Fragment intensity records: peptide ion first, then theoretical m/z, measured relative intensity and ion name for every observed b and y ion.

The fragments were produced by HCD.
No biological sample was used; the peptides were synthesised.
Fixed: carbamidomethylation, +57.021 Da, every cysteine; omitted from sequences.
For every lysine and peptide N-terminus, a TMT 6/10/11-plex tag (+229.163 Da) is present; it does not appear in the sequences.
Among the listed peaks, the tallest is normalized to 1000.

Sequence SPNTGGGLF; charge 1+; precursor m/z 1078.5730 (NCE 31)
[279.170,10] "y2"
[317.202,910] "b1"
[414.255,20] "b2"
[450.235,10] "y5"
[528.298,390] "b3"
[551.282,110] "y6"
[629.346,450] "b4"
[665.325,30] "y7"
[686.367,330] "b5"
[743.389,330] "b6"
[762.378,1000] "y8"
[800.410,690] "b7"
[913.494,700] "b8"

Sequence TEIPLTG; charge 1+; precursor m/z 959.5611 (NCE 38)
[177.087,10] "y2"
[331.218,140] "b1"
[387.224,20] "y4"
[460.260,1000] "b2"
[573.345,210] "b3"
[670.397,50] "b4"
[783.481,30] "b5"

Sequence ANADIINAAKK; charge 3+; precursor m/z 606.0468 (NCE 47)
[301.207,170] "b1"
[376.276,260] "y1"
[402.789,20] "y3++"
[415.250,200] "b2"
[438.308,30] "y4++"
[486.287,120] "b3"
[495.329,20] "y5++"
[551.871,20] "y6++"
[601.314,1000] "b4"
[608.413,20] "y7++"
[714.398,270] "b5"
[733.534,50] "y2"
[804.571,50] "y3"
[827.482,90] "b6"
[875.608,40] "y4"
[941.525,70] "b7"
[989.651,60] "y5"
[1012.562,50] "b8"
[1102.735,20] "y6"

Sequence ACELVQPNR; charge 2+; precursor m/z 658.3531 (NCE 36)
[175.119,460] "y1"
[289.162,30] "y2"
[301.207,320] "b1"
[386.215,380] "y3"
[461.238,160] "b2"
[514.273,160] "y4"
[590.281,680] "b3"
[613.342,180] "y5"
[703.365,930] "b4"
[726.426,330] "y6"
[802.433,970] "b5"
[855.468,160] "y7"
[930.492,1000] "b6"
[1015.499,450] "y8"
[1141.587,220] "b8"

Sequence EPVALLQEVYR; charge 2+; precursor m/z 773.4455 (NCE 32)
[175.119,140] "y1"
[338.182,30] "y2"
[359.213,980] "b1"
[437.251,120] "y3"
[456.266,30] "b2"
[555.334,140] "b3"
[566.293,20] "y4"
[594.343,40] "y10++"
[626.371,110] "b4"
[694.352,50] "y5"
[739.455,200] "b5"
[807.436,80] "y6"
[852.539,120] "b6"
[920.520,70] "y7"
[980.598,50] "b7"
[991.557,110] "y8"
[1090.625,40] "y9"
[1109.640,110] "b8"
[1187.678,1000] "y10"
[1208.709,60] "b9"
[1371.772,50] "b10"